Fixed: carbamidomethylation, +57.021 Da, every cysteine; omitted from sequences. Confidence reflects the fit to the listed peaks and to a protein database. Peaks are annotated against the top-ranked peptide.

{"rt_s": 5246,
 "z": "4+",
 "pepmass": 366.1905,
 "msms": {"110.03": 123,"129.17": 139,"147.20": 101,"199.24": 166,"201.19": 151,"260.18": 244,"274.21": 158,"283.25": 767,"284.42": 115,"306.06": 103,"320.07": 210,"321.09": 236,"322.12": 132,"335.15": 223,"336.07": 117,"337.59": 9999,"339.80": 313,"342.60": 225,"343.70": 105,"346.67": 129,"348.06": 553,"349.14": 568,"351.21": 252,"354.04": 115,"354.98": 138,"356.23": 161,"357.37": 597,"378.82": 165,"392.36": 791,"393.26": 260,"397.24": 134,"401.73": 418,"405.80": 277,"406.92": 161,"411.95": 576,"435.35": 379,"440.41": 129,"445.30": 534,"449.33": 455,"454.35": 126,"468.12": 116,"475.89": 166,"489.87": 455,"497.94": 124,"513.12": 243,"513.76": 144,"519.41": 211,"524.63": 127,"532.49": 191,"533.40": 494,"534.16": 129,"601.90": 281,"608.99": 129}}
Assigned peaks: 260.18 (y2 +IK), 339.80 (y6²⁺), 449.33 (b8²⁺), 533.40 (b10²⁺ +PA), 601.90 (b11²⁺ +H)
Call: DLGLAFEIPAHIK plus a calcium ion in place of two protons (+37.947 Da), site not determined
Match confidence: weak, 40%
Measured neutral mass: 1460.733 Da

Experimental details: The sample derives from Rattus norvegicus. Conditions of this sample: strain: A10 (ATCC CRL-1476); material: aortic vascular smooth muscle cells; medium: high glucose DMEM with 10% fetal bovine serum; treatment: rabbit serum control pull-down; extract: immunoprecipitate eluate. Protease: trypsin. The fragmentation method was CID, and the measurements were made on LTQ Orbitrap Elite. MS2 resolution: low (0.5 m/z tolerance).